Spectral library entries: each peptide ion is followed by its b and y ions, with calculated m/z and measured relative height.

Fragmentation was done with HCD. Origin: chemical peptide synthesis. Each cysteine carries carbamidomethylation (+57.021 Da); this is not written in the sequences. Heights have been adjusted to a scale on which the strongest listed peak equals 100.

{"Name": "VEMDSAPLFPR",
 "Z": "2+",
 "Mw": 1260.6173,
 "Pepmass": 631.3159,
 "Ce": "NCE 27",
 "mass_to_charge": [175.119, 229.118, 272.172, 315.192, 360.159, 419.240, 475.186, 517.260, 532.324, 562.218, 581.782, 629.377, 633.255, 700.414, 787.446, 902.473, 990.460, 1033.514, 1162.556],
 "relInt": [1, 79, 22, 6, 4, 8, 7, 4, 2, 3, 2, 100, 5, 22, 38, 48, 1, 78, 7],
 "ion": ["y1", "b2", "y2", "y5^2+", "b3", "y3", "b4", "y9^2+", "y4", "b5", "y10^2+", "y5", "b6", "y6", "y7", "y8", "b9", "y9", "y10"]}

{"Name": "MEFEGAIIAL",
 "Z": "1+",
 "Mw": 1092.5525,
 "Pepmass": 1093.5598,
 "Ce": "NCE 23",
 "mass_to_charge": [261.090, 408.159, 429.307, 537.201, 557.366, 594.223, 665.260, 686.408, 778.344, 891.428, 962.465],
 "relInt": [1, 4, 2, 5, 2, 2, 47, 3, 100, 75, 53],
 "ion": ["b2", "b3", "y4", "b4", "y6", "b5", "b6", "y7", "b7", "b8", "b9"]}

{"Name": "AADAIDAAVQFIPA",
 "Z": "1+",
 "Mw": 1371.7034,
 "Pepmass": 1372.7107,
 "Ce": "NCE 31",
 "mass_to_charge": [187.108, 258.108, 329.146, 442.230, 557.257, 628.294, 699.331, 798.399, 926.458, 1073.526],
 "relInt": [7, 25, 45, 46, 43, 82, 100, 69, 27, 48],
 "ion": ["y2", "b3", "b4", "b5", "b6", "b7", "b8", "b9", "b10", "b11"]}

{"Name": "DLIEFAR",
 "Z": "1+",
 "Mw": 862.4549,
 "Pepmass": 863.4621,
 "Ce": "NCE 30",
 "mass_to_charge": [175.119, 229.118, 246.156, 342.202, 393.224, 471.245, 522.267, 618.313, 635.351, 689.350, 748.435],
 "relInt": [46, 24, 7, 34, 49, 34, 5, 15, 7, 5, 100],
 "ion": ["y1", "b2", "y2", "b3", "y3", "b4", "y4", "b5", "y5", "b6", "y6"]}

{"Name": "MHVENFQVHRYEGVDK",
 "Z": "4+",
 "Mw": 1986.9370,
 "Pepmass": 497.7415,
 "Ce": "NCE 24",
 "mass_to_charge": [147.113, 269.107, 368.175, 379.668, 433.722, 459.902, 497.916, 502.251, 540.930, 551.786, 573.953, 611.261, 614.618, 615.815, 619.639, 689.349, 746.371, 758.329, 810.892, 886.388],
 "relInt": [14, 33, 10, 5, 5, 10, 100, 38, 10, 57, 67, 24, 29, 29, 38, 10, 14, 10, 5, 5],
 "ion": ["y1", "b2", "b3", "b6^2+", "y7^2+", "y11^3+", "y12^3+", "y8^2+", "y13^3+", "y9^2+", "y14^3+", "b5", "b15^3+", "y10^2+", "y15^3+", "y11^2+", "y12^2+", "b6", "y13^2+", "b7"]}

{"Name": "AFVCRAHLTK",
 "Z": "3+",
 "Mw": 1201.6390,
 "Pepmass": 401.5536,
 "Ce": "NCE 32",
 "mass_to_charge": [147.113, 219.113, 248.160, 249.655, 361.245, 421.708, 443.240, 492.774, 498.303, 566.308, 569.341, 634.313, 705.350, 725.442, 842.409, 885.472, 984.541],
 "relInt": [65, 34, 84, 2, 21, 6, 51, 100, 5, 36, 4, 8, 3, 4, 2, 19, 3],
 "ion": ["y1", "b2", "y2", "y4^2+", "y3", "b7^2+", "y7^2+", "y8^2+", "y4", "y9^2+", "y5", "b5", "b6", "y6", "b7", "y7", "y8"]}